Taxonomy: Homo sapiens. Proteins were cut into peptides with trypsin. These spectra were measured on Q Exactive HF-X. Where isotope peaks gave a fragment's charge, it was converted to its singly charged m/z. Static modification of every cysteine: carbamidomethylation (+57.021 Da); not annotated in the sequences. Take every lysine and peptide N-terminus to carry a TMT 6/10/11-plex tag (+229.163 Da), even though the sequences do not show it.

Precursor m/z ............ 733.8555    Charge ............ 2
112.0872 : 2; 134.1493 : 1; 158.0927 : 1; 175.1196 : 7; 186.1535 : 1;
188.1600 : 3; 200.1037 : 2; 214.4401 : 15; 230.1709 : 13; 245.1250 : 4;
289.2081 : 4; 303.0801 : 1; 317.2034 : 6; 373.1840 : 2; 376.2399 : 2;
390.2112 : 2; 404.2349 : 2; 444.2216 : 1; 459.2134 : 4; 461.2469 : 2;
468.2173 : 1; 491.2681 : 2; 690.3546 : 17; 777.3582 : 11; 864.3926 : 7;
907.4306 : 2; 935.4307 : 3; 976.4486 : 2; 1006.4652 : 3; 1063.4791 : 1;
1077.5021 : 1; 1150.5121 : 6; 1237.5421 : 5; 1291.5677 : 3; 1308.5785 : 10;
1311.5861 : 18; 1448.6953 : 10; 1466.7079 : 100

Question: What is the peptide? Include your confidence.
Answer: SSSGGGDSAAAGASR [0.99]

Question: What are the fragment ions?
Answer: 112.0872 Imm-R-NH3; 158.0927 y1-NH3; 175.1196 y1; 200.1037 int(AAG); 230.1709 tag ion; 245.1250 y2-NH3; 289.2081 a1; 317.2034 b1; 373.1840 y4-NH3; 376.2399 a2; 390.2112 y4; 404.2349 b2; 444.2216 y5-NH3; 461.2469 y5; 491.2681 b3; 690.3546 y8; 777.3582 b7; 864.3926 b8; 907.4306 a9; 935.4307 b9; 976.4486 y12; 1006.4652 b10; 1063.4791 y13; 1077.5021 b11; 1150.5121 y14; 1466.7079 parent

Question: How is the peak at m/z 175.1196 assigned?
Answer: Ion: y1. m/z: 175.1196. Corresponds to the last residue (R), charge 1+.

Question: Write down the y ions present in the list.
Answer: y1, y4, y5, y8, y12, y13 and y14.

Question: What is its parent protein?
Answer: Glycine dehydrogenase (decarboxylating), mitochondrial (GLDC, P23378), residues 37 to 51.

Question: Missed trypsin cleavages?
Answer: No.